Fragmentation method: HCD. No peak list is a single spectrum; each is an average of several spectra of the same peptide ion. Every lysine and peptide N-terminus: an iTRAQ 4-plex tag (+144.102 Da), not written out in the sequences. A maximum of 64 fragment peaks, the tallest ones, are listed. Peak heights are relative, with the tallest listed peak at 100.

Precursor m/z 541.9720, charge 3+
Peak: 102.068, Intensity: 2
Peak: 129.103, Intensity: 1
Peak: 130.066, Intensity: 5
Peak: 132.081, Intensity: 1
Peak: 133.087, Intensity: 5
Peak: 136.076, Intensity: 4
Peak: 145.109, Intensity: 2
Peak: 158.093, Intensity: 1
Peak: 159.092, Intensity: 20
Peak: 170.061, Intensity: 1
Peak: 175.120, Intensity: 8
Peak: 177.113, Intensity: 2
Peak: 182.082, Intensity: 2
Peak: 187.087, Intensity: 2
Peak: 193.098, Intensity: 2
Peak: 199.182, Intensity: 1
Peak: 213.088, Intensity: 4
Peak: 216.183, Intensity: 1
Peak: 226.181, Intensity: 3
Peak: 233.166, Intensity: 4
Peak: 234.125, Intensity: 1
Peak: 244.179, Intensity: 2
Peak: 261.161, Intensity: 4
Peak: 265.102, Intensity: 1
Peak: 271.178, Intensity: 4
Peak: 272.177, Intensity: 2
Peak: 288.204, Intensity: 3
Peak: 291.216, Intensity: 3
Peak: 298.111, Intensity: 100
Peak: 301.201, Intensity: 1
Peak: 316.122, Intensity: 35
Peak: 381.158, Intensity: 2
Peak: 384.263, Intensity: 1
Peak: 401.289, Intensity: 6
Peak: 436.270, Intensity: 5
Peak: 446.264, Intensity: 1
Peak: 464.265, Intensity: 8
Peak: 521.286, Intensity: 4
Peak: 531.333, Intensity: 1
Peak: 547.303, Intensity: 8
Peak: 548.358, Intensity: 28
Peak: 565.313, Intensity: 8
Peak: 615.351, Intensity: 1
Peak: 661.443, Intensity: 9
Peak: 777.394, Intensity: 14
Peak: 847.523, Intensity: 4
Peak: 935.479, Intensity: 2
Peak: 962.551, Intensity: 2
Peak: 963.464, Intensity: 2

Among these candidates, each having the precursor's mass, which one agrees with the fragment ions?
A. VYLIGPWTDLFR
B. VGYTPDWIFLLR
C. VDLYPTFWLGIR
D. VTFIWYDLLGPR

Best fit: B
The matched b and y ions number 2 for A, 12 for B, 3 for C and 3 for D.

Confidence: almost certain
Peaks accounted for:
imm. Y: 136.08
tag ion: 145.11
y1-NH3: 158.09
imm. W: 159.09
y1: 175.12
internal-PD: 213.09
a1: 216.18
internal-IF-CO: 233.17
b1: 244.18
internal-IF: 261.16
y2-NH3: 271.18
y2: 288.20
b2: 301.20
y3-NH3: 384.26
y3: 401.29
a3: 436.27
b3: 464.27
y4-NH3: 531.33
b4-H2O: 547.30
y4: 548.36
b4: 565.31
y5: 661.44
b6: 777.39
y6: 847.52
y7: 962.55